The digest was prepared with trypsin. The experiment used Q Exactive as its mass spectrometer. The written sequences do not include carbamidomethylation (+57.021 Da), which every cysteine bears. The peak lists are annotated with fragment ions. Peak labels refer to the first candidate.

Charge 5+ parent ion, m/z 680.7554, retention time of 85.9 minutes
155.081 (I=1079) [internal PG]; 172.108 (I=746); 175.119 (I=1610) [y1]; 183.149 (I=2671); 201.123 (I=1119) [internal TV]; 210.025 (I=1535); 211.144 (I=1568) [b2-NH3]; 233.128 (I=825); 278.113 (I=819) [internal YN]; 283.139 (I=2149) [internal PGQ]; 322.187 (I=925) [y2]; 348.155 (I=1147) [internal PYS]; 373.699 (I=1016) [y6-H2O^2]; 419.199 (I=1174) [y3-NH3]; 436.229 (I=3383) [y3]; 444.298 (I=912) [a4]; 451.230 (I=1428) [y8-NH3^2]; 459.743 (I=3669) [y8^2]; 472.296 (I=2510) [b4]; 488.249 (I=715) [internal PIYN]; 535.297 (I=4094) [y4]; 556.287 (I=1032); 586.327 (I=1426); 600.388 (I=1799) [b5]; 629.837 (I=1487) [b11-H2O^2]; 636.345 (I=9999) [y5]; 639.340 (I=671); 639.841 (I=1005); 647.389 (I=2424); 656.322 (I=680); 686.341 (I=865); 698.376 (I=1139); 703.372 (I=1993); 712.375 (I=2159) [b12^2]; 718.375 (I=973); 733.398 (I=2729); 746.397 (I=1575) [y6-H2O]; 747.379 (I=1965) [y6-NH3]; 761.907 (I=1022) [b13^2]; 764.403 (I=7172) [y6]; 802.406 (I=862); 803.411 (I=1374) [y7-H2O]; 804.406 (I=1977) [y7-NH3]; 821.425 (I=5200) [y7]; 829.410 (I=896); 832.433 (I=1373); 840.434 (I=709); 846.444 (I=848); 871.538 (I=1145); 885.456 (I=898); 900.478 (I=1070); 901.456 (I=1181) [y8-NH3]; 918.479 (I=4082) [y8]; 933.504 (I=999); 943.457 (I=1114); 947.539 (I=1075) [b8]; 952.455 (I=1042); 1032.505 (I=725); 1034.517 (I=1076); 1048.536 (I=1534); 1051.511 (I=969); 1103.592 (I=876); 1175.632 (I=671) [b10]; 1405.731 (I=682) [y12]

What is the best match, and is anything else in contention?
KVMIKPYSPMTFVQTDKPIYNPGQTVNFR (prob. 0.99)

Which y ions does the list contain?
y1, y2, y3, y4, y5, y6, y7, y8 and y12.

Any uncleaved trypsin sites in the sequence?
1, on the C-terminal side of K1.

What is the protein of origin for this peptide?
Alpha-2-macroglobulin (LOC106612537, A0ABM3FAY5), residues 117 to 145.